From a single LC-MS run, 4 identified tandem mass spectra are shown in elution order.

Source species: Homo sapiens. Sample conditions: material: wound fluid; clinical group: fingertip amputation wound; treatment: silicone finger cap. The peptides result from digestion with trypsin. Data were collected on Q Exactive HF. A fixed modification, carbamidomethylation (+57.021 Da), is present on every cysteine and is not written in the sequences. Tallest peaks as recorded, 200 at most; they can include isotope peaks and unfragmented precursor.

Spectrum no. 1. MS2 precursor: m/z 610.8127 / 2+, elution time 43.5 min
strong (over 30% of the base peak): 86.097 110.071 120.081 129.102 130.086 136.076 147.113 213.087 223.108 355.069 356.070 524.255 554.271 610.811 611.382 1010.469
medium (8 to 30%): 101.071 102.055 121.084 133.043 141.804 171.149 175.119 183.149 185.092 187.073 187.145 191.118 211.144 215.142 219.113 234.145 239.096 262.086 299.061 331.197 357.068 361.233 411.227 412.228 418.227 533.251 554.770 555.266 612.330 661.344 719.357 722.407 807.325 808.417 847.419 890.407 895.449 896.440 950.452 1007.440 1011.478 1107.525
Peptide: LPDSFKDSPSK 99%
Molecular formula: C54H85N13O19 | Mass error: +1.9 ppm | Precursor neutral mass: 1219.611 Da
Annotated peaks:
mz,ion
86.097,imm L/I
120.081,imm F
121.084,imm F iso1
129.102,y1-H2O
130.086,y1-NH3
147.113,y1
183.149,a2
185.092,internal SP
211.144,b2
213.087,internal PD
234.145,y2
331.197,y3
418.227,y4
533.251,y5
554.271,y10^2+
554.770,y10^2+ iso1
610.811,precursor^2+
661.344,y6
808.417,y7
890.407,b8
895.449,y8
1010.469,y9
1011.478,y9 iso1
1107.525,y10

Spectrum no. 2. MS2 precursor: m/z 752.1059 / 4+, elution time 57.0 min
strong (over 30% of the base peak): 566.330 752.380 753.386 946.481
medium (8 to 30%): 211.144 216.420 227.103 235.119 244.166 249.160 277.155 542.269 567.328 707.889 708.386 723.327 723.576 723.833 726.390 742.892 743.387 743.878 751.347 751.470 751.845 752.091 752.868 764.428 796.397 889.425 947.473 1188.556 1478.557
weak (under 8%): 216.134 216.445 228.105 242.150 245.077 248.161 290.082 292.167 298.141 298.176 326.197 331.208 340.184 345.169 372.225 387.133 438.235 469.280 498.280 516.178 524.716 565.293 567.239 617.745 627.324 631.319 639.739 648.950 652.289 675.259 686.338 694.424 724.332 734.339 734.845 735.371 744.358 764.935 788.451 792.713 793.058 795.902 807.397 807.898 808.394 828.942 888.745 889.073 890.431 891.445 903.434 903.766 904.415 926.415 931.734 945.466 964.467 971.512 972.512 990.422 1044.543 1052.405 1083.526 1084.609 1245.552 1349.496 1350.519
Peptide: APEPHVEEDDDDELDSKLNYKPPPQK 90%
Molecular formula: C130H197N33O49 | Mass error: +0.2 ppm | Precursor neutral mass: 3004.394 Da
Annotated peaks:
mz,ion
292.167,internal PPP
298.141,b3
372.225,y3
469.280,y4
566.330,y5
567.328,y5 iso1
617.745,b11^2+
631.319,b6
675.259,b12^2+
694.424,y6
707.889,y12^2+
708.386,y12^2+ iso1
764.428,y13^2+
764.935,y13^2+ iso1
828.942,y14^2+
903.434,y23^3+
903.766,y23^3+ iso1
971.512,y8
972.512,y8 iso1
1084.609,y9
1349.496,b12
1478.557,b13

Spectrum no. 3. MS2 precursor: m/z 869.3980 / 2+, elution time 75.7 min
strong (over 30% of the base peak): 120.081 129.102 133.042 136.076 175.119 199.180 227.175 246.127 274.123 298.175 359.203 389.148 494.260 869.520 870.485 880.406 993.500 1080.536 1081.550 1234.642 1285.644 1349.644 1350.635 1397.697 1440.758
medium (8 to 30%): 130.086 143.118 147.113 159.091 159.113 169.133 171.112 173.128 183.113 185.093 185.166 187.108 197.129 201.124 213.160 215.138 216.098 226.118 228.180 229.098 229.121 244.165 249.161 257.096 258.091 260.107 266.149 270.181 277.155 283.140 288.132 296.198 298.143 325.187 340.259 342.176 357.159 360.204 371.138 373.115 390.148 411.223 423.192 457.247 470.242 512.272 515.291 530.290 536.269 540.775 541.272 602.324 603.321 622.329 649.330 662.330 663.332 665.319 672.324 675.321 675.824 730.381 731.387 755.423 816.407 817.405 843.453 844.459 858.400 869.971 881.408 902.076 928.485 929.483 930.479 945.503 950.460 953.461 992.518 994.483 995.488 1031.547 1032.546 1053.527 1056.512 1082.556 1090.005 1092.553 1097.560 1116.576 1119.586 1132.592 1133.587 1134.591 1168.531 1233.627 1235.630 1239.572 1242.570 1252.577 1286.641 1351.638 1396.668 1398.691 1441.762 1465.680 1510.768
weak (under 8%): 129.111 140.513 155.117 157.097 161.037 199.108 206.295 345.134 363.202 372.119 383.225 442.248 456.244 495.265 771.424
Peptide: CLDPCVISQEIM[Oxidation]EK 99%
Molecular formula: C71H120N18O26S3 | Mass error: +1.8 ppm | Precursor neutral mass: 1736.781 Da
Annotated peaks:
mz,ion
129.102,y1-H2O
130.086,y1-NH3
133.042,a1
147.113,y1
246.127,a2
274.123,b2
357.159,internal PCV
371.138,b3-H2O
373.115,internal DPC
389.148,b3
390.148,b3 iso1
423.192,y3
470.242,internal PCVI
536.269,y4
665.319,y5
675.321,y11^2+
675.824,y11^2+ iso1
816.407,y7-CH4SO
817.405,y7-CH4SO iso1
858.400,b7
880.406,y7
881.408,y7 iso1
993.500,y8
1092.553,y9
1252.577,y10
1285.644,y11-CH4SO
1286.641,y11-CH4SO iso1
1349.644,y11

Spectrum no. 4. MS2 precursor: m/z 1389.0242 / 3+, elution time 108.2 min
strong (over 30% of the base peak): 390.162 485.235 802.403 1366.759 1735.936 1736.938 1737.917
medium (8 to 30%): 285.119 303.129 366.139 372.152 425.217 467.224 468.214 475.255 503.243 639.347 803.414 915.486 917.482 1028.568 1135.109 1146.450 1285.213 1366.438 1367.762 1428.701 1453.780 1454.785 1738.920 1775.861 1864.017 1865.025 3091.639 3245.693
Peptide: SSQSLLDSDDGNTYLDWYLQKPGQSPQLLIYTLSYR 90%
Molecular formula: C187H282N46O62 | Mass error: +4.3 ppm | Precursor neutral mass: 4164.051 Da
Annotated peaks:
mz,ion
285.119,b3-H2O
303.129,b3
372.152,b4-H2O
390.162,b4
425.217,y3
467.224,internal PGQSP
485.235,b5-H2O
503.243,b5
639.347,y5
802.403,y6
915.486,y7
1028.568,y8
1366.759,y11
1367.762,y11 iso1
1453.780,y12
1454.785,y12 iso1
1735.936,y15
1736.938,y15 iso1
1864.017,y16
1865.025,y16 iso1